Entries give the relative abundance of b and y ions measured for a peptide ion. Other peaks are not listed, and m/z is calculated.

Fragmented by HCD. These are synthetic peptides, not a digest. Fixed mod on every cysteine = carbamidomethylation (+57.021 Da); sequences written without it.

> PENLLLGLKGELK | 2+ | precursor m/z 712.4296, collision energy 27
147.113	18	y1
227.103	33	b2
260.197	36	y2
341.146	51	b3
389.239	2	y3
446.261	22	y4
454.230	54	b4
567.314	45	b5
574.356	16	y5
582.835	7	b11^2
599.382	36	y11^2
639.377	5	b12^2
663.903	24	y12^2
680.398	30	b6
687.440	10	y6
737.419	6	b7
744.461	97	y7
850.503	9	b8
857.545	100	y8
970.630	66	y9
978.598	5	b9
1083.714	19	y10
1164.662	33	b11
1197.757	33	y11
1277.746	16	b12
1326.799	10	y12

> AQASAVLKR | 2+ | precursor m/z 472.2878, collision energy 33
175.119	23	y1
200.103	47	b2
271.140	9	b3
303.214	2	y2
337.221	4	y6^2
372.740	8	y7^2
416.298	11	y3
436.769	3	y8^2
515.366	15	y4
586.404	17	y5
673.436	47	y6
744.473	100	y7

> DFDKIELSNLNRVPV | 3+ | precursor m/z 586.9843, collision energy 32
215.139	100	y2
263.103	10	b2
314.207	2	y3
349.221	1	y6^2
374.679	2	b6^2
378.130	5	b3
431.221	1	b7^2
470.309	8	y4
474.737	2	b8^2
506.225	6	b4
506.301	1	y9^2
584.352	55	y5
588.301	1	b10^2
619.309	13	b5
691.412	1	y12^2
697.436	22	y6
723.373	33	b12^2
748.351	24	b6
748.925	2	y13^2
772.907	9	b13^2
811.478	15	y7
861.435	9	b7
898.510	12	y8
948.467	3	b8
1011.595	3	y9
1062.510	4	b9
1140.637	1	y10
1253.721	1	y11

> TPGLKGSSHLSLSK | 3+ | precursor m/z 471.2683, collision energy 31
147.113	50	y1
199.108	40	b2
234.145	58	y2
256.129	16	b3
342.706	18	y6^2
347.229	16	y3
369.213	20	b4
386.222	8	y7^2
433.230	38	b9^2
434.261	76	y4
458.248	24	y9^2
489.772	24	b10^2
522.296	65	y10^2
533.288	39	b11^2
547.345	86	y5
578.838	18	y11^2
589.830	12	b12^2
607.349	100	y12^2
633.346	10	b13^2
655.875	57	y13^2
684.404	10	y6
728.394	8	b8
771.436	4	y7
858.468	9	y8
865.453	14	b9
915.489	51	y9
1043.584	10	y10

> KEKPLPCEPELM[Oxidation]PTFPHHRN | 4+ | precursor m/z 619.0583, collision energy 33
133.061	48	y1
213.614	3	y3^2
242.150	3	b4^2
258.145	12	b2
282.143	12	y4^2
289.162	16	y2
298.692	4	b5^2
328.172	8	b8^3
330.670	39	y5^2
335.839	1	y8^3
347.218	10	b6^2
386.240	17	b3
404.204	9	y6^2
426.221	37	y3
427.234	25	b7^2
441.232	1	b11^3
454.728	5	y7^2
490.244	2	b12^3
491.755	32	b8^2
497.910	40	y12^3
503.254	56	y8^2
540.281	5	b9^2
563.280	18	y4
576.772	18	y9^2
596.377	35	b5
604.803	23	b10^2
605.300	20	b15^3
626.619	12	y15^3
633.314	16	y10^2
660.332	100	y5
661.345	43	b11^2
697.835	11	y11^2
734.862	8	b12^2
739.363	5	y18^3
746.362	56	y12^2
782.377	3	y19^3
807.401	19	y6
810.883	3	y13^2
853.460	5	b7
890.898	4	y14^2
907.447	4	b15^2
908.449	6	y7
939.425	4	y15^2
982.503	13	b8
1005.501	55	y8
1152.537	4	y9

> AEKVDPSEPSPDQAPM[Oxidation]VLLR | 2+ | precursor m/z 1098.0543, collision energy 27
175.119	6	y1
329.182	8	b3
428.250	24	b4
543.277	100	b5
670.356	14	y12^2
744.444	13	y6
826.919	22	y15^2
856.405	56	b8
943.539	14	y8
998.014	13	y18^2
1040.490	8	b10
1155.619	10	y10
1252.569	15	b12
1339.704	59	y12
1451.665	5	b14
1652.831	55	y15
1767.858	11	y16

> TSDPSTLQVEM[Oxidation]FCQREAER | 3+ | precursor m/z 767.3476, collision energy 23
175.119	1	y1
189.087	19	b2
304.114	24	b3
375.199	1	y3
401.167	3	b4
474.719	1	y7^2
488.199	2	b5
548.254	1	y8^2
589.246	2	b6
621.771	3	y9^2
686.293	10	y10^2
702.330	5	b7
735.827	12	y11^2
799.856	27	y12^2
830.389	1	b8
856.398	18	y13^2
898.901	1	b15^2
906.922	14	y14^2
929.457	1	b9
950.438	17	y15^2
998.964	100	y16^2
1056.478	46	y17^2
1058.500	1	b10
1099.994	8	y18^2

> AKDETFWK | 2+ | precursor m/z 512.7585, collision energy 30
147.113	28	y1
200.139	24	b2
315.166	7	b3
333.192	22	y2
444.209	2	b4
477.240	48	y7^2
480.261	9	y3
545.257	3	b5
581.308	12	y4
692.325	8	b6
710.351	18	y5
825.378	100	y6
878.404	5	b7
953.473	4	y7

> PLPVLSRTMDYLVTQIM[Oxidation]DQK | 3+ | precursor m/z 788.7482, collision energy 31
147.113	26	y1
211.144	73	b2
275.171	27	y2
390.198	14	y3
440.216	6	y7^2
537.234	24	y4
555.802	8	b10^2
637.334	16	b11^2
650.318	26	y5
743.410	5	b13^2
778.376	20	y6
879.424	73	y7
879.432	73	y14^2
922.948	7	y15^2
978.492	28	y8
979.490	46	y16^2
1045.537	52	b18^2
1077.550	100	y18^2
1109.566	32	b19^2
1254.640	7	y10